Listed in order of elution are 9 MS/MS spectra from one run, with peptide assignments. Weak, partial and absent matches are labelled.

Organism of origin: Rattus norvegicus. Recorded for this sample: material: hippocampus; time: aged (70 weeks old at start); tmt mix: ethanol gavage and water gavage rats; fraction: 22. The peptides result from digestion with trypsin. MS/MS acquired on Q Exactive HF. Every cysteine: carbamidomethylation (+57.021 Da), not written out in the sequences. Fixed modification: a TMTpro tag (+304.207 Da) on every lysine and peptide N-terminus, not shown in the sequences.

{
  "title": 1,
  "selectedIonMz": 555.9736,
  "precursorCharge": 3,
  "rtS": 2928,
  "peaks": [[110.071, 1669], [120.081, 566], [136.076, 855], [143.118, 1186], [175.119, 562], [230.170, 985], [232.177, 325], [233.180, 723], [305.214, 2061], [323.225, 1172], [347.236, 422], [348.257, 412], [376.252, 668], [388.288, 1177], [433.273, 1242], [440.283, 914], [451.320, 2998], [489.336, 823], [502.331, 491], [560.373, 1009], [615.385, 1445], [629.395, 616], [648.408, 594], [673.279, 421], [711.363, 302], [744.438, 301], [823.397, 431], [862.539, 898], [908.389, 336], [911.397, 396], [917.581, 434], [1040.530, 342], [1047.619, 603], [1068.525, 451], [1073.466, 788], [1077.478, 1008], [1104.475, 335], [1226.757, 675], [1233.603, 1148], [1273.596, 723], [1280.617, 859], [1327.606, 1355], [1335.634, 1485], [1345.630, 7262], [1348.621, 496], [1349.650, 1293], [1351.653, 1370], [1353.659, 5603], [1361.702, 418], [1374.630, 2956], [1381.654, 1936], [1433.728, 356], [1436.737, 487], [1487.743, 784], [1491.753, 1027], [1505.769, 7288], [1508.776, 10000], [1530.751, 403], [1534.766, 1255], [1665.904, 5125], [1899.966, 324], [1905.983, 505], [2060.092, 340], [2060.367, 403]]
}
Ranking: no peptide assigned

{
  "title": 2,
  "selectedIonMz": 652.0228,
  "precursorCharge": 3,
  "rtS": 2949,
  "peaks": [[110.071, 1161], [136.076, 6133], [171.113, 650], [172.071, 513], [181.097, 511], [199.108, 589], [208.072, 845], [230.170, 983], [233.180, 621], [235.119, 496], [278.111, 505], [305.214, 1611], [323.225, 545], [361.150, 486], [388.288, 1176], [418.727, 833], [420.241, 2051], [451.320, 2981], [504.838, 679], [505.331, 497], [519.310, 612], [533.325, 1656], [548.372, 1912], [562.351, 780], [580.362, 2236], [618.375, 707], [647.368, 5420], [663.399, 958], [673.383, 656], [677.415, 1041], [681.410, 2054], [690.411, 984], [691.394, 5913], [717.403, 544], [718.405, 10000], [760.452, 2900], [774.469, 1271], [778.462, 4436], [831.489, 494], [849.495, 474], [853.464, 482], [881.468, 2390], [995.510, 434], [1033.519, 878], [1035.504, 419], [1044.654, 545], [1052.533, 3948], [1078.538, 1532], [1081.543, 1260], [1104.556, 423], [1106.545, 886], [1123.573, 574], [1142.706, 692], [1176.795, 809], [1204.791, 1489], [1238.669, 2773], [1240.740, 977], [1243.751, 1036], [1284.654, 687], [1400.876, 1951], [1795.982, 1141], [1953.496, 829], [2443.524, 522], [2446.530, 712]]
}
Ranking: none found

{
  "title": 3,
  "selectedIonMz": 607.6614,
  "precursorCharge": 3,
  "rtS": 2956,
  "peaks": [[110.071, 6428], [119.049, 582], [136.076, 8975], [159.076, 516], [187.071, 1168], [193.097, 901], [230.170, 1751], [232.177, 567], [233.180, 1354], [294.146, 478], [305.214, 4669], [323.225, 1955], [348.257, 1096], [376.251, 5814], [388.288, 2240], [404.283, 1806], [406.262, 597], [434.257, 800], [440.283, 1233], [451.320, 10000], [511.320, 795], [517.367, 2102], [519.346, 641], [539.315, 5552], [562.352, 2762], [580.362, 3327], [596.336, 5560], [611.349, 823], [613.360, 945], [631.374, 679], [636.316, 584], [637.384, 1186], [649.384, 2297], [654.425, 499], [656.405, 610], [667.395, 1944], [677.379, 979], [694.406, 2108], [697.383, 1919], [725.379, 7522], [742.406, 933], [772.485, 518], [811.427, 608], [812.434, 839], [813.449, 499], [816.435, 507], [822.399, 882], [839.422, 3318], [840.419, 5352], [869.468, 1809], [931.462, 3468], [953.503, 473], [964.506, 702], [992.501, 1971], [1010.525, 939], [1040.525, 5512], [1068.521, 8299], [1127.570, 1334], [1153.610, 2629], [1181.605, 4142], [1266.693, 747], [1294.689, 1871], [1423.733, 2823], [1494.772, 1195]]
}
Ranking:
1. AYGENIGYS[-18.0106]EK - very likely
From protein: Sodium/potassium-transporting ATPase subunit beta-1 (Atp1b1, P07340)
Species: Rattus norvegicus
Residues whose order the peaks leave open: G7-Y8
Fragment annotation: 136.076 [imm(Y)] | 159.076 [int. GE-CO] | 187.071 [int. GE] | 305.214 [cleaved tag] | 348.257 [a1+] | 376.251 [b1+] | 451.320 [y1+] | 511.320 [a2+] | 539.315 [b2+] | 562.352 [y2-H2O+] | 580.362 [y2+] | 596.336 [b3+] | 631.374 [y3-H2O+] | 649.384 [y3+] | 697.383 [a4+] | 725.379 [b4+] | 811.427 [a5+] | 822.399 [b5-NH3+] | 839.422 [b5+] | 869.468 [y5+] | 992.501 [b7-NH3+]

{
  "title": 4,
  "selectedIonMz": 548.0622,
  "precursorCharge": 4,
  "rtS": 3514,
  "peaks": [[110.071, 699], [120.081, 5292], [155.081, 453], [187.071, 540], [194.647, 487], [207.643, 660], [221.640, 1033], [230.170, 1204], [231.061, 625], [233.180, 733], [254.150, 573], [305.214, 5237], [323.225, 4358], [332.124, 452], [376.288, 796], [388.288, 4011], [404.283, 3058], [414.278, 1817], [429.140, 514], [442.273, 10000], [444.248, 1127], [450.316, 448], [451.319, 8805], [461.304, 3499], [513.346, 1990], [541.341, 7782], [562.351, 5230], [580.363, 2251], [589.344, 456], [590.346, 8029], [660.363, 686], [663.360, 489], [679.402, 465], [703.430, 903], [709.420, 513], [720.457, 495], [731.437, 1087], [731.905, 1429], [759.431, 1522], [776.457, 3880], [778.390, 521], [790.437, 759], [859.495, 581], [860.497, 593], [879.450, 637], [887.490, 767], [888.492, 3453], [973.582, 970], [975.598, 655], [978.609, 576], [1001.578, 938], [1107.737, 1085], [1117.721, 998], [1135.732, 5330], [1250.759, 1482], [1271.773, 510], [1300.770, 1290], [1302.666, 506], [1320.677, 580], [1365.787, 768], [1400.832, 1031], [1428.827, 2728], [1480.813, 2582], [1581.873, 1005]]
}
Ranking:
1. VGELKDDD[-18.0106]FEK - toss-up
2. VGELKDDDFE[-18.0106]K - long shot
3. VGELKDD[-18.0106]DFEK - long shot
Same sequence; the site is what is uncertain.
From protein: Dual specificity mitogen-activated protein kinase kinase 1 (Map2k1, Q01986)
Species: Rattus norvegicus
Fragment annotation, assuming the first: 120.081 [imm(F)] | 305.214 [cleaved tag] | 376.288 [a1+] | 404.283 [b1+] | 451.319 [y1+] | 461.304 [b2+] | 562.351 [a3+] | 580.363 [y2+] | 590.346 [b3+] | 663.360 [int. KDD] | 703.430 [b4+] | 709.420 [y3-H2O+] | 731.905 [b8++] | 1107.737 [a5+] | 1117.721 [b5-H2O+] | 1135.732 [b5+] | 1250.759 [b6+] | 1365.787 [b7+] | 1581.873 [y8-H2O+]

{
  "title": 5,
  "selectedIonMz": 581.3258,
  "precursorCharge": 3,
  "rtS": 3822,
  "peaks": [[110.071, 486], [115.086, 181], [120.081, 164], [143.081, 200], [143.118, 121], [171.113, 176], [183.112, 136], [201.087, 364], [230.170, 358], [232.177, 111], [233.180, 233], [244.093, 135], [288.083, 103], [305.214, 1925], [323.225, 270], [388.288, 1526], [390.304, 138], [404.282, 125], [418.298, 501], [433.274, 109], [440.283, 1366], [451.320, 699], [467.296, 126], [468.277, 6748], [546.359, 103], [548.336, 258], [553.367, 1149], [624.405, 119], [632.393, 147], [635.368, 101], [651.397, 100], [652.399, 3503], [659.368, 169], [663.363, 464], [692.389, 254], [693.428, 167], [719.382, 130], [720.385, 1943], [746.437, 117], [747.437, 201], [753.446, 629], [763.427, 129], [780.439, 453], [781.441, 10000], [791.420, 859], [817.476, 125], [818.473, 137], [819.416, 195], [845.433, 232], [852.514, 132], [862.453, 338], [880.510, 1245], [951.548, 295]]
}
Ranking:
1. YLAEVAAGDD[-18.0106]K - toss-up
2. YLAEVAAGD[-18.0106]DK - long shot
Same sequence; the site is what is uncertain.
From protein: 14-3-3 protein zeta/delta (Ywhaz, P63102)
Species: Rattus norvegicus
Fragment annotation, assuming the first: 115.086 [int. AA-CO] | 143.081 [int. AA] | 143.118 [int. VA-CO] | 171.113 [int. VA] | 201.087 [int. AE] | 244.093 [int. AGD] | 305.214 [cleaved tag] | 440.283 [a1+] | 451.320 [y1+] | 468.277 [b1+] | 548.336 [y2+] | 553.367 [a2+] | 624.405 [a3+] | 652.399 [b3+] | 663.363 [y3+] | 720.385 [y4+] | 753.446 [a4+] | 763.427 [b4-H2O+] | 781.441 [b4+] | 791.420 [y5+] | 845.433 [y6-NH3+] | 852.514 [a5+] | 862.453 [y6+] | 880.510 [b5+] | 951.548 [b6+]

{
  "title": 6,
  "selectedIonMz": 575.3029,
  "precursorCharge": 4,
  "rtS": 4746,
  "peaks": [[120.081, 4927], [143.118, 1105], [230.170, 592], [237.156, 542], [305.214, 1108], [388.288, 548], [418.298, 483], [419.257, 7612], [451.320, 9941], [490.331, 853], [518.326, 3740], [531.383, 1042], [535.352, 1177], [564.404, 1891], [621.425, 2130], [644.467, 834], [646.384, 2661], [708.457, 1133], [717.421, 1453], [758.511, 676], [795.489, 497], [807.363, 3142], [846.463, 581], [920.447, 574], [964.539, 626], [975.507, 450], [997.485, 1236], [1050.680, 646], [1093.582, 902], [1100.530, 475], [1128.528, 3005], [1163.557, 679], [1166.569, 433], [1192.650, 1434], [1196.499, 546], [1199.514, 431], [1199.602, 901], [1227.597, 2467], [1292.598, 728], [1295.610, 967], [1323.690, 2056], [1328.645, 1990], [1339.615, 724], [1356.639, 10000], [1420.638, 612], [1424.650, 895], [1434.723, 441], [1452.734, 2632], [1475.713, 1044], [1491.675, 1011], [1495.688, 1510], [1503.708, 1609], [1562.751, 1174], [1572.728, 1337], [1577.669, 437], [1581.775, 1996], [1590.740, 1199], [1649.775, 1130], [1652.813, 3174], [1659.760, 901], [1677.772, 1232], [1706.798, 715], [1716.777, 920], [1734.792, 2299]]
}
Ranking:
1. NVQAEEMVEFSSGLK + a sodium ion in place of a proton (+21.982 Da) (site open) - very likely
Fragment annotation: 120.081 [imm(F)] | 305.214 [cleaved tag] | 419.257 [b1+] | 451.320 [y1+] | 490.331 [a2+] | 518.326 [b2+] | 564.404 [y2+] | 621.425 [y3+] | 646.384 [b3+] | 708.457 [y4+] | 717.421 [b4+] | 795.489 [y5+] | 846.463 [b5+] | 975.507 [b6+] | 1093.582 [y7+] | 1192.650 [y8+] | 1323.690 [y9+] | 1328.645 [a9+] | 1339.615 [b9-NH3+] | 1356.639 [b9+] | 1434.723 [y10-H2O+] | 1452.734 [y10+] | 1475.713 [a10+] | 1503.708 [b10+] | 1562.751 [a11+] | 1572.728 [b11-H2O+] | 1581.775 [y11+] | 1590.740 [b11+] | 1649.775 [a12+] | 1652.813 [y12+] | 1659.760 [b12-H2O+] | 1677.772 [b12+] | 1706.798 [a13+] | 1716.777 [b13-H2O+] | 1734.792 [b13+]

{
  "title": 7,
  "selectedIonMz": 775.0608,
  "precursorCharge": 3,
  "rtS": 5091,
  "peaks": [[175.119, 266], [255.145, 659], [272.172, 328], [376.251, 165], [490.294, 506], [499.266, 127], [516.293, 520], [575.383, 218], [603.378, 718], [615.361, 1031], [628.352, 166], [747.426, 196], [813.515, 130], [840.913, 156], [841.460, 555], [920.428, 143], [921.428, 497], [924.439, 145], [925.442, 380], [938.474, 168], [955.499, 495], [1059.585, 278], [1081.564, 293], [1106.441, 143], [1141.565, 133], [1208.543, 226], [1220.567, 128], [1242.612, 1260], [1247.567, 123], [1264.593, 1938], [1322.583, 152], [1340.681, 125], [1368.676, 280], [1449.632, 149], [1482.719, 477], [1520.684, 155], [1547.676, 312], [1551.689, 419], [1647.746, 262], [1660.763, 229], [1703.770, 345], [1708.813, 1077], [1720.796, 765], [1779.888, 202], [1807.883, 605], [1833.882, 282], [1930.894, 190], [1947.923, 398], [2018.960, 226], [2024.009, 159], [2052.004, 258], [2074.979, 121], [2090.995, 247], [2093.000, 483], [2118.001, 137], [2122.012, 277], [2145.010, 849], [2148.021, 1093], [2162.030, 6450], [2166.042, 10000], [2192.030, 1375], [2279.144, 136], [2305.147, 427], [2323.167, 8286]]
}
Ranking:
1. ANIPIMDTGENPEVPFPR + a sodium ion in place of a proton (+21.982 Da) (site open) - very likely
From protein: V-type proton ATPase 116 kDa subunit a 1 (Atp6v0a1, P25286)
Species: Rattus norvegicus
Fragment annotation: 175.119 [y1+] | 255.145 [y2-NH3+] | 272.172 [y2+] | 376.251 [b1+] | 490.294 [b2+] | 499.266 [y4-NH3+] | 516.293 [y4+] | 575.383 [a3+] | 603.378 [b3+] | 615.361 [y5+] | 813.515 [b5+] | 841.460 [y7+] | 938.474 [y8-NH3+] | 955.499 [y8+] | 1081.564 [b7+] | 1141.565 [y10+] | 1242.612 [y11+] | 1340.681 [a10+] | 1368.676 [b10+] | 1482.719 [b11+] | 1703.770 [y15-NH3+] | 1708.813 [b13+] | 1720.796 [y15+] | 1779.888 [a14+] | 1807.883 [b14+] | 1833.882 [y16+] | 1930.894 [y17-NH3+] | 1947.923 [y17+] | 2024.009 [a16+] | 2052.004 [b16+] | 2323.167 [p+]

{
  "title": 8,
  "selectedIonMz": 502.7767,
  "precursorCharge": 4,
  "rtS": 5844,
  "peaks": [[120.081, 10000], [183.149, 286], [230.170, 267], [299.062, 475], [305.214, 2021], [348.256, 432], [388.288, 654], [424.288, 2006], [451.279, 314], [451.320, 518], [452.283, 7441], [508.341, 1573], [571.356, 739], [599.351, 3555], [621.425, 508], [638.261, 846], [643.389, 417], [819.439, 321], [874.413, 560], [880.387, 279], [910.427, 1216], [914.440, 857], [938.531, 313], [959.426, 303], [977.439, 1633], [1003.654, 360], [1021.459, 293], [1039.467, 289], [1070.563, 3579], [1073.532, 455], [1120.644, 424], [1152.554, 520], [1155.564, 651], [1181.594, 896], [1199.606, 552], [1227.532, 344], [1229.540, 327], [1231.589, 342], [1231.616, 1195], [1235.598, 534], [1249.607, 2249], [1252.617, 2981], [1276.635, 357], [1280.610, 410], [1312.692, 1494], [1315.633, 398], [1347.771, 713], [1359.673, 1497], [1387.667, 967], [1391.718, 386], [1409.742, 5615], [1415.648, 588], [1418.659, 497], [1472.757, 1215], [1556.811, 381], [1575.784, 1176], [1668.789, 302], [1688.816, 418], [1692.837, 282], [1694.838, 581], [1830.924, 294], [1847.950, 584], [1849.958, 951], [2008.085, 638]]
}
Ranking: unidentified

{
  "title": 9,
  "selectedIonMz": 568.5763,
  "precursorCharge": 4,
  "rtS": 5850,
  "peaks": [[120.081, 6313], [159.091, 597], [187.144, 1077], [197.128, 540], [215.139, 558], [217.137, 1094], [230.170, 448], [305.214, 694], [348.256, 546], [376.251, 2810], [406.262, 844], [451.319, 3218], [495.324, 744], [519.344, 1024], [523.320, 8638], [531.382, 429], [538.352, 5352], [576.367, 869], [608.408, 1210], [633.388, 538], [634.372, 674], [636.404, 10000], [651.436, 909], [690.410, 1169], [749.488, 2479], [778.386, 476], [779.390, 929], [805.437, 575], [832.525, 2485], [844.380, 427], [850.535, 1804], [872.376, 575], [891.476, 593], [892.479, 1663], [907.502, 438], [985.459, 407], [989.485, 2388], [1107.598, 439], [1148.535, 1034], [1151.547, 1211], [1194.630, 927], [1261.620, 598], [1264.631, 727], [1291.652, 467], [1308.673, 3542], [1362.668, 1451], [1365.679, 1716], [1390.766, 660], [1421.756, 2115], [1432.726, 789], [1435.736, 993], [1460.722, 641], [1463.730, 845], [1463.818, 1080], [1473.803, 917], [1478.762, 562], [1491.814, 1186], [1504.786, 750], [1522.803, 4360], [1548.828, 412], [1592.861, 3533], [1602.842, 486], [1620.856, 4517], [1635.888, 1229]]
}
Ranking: unknown